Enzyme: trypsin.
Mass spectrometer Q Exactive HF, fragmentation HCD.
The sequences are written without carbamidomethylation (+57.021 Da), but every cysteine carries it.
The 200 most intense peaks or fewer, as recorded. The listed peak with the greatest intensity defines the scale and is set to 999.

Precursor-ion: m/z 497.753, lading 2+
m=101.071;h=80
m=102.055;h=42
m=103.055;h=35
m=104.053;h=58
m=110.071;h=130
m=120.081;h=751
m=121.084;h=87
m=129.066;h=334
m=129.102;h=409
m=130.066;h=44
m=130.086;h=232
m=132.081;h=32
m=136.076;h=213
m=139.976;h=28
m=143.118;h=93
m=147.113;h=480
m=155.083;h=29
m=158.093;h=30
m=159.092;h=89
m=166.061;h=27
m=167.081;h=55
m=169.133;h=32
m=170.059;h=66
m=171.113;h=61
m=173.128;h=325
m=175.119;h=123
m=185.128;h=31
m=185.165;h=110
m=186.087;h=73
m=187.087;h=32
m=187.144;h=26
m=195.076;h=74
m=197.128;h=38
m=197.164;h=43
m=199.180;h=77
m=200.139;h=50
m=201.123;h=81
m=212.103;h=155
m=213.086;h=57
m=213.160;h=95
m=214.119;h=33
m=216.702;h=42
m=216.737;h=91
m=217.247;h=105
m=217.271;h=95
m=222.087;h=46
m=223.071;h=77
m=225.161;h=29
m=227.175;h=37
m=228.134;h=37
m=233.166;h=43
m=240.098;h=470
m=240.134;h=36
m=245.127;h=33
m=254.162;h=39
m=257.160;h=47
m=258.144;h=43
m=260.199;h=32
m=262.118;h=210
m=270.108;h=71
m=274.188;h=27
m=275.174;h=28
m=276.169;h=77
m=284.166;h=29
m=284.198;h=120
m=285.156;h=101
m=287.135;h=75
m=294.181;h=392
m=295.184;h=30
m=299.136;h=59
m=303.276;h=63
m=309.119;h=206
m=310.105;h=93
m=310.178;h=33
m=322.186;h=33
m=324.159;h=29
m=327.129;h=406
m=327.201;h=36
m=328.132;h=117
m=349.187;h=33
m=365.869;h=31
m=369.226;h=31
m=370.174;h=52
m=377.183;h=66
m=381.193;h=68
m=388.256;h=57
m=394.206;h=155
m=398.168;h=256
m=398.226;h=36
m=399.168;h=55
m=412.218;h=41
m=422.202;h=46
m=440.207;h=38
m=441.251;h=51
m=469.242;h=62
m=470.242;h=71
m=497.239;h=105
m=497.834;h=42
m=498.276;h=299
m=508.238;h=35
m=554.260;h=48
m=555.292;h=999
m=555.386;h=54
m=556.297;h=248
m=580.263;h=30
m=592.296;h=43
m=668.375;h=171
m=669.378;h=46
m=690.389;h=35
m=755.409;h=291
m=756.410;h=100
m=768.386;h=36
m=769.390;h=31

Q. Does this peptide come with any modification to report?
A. Yes. Modification list: cyclisation to pyroglutamate on the N-terminus.

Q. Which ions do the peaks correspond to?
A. y5 (555.292) | Imm-F (120.081) | y1 (147.113) | b2 (240.098) | y1-18 (129.102) | b3 (327.129) | y2 (294.181) | internal-SL-28 (173.128) | y7 (755.409) | y5 13C (556.297) | y1-17 (130.086) | internal-GGF (262.118) | b3-18 (309.119) | y6 (668.375) | a2 (212.103) | b3 13C (328.132) | y7 13C (756.410) | internal-LG-28 (143.118) | b3-17 (310.105) | Imm-F 13C (121.084) | internal-SL (201.123) | Imm-Q (101.071) | y2-18 (276.169) | b2-17 (223.071) | internal-LG (171.113) | a3 (299.136) | y3 (441.251) | b6 (554.260) | b4-18 (422.202) | y6 13C (669.378) | b2-18 (222.087) | internal-SLG (258.144) | internal-LGG (228.134) | internal-SLG-18 (240.134) | y2 13C (295.184)

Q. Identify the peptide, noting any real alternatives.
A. (pyro)-QQSLGGFFK (99%)

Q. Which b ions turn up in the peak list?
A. b2, b3 and b6.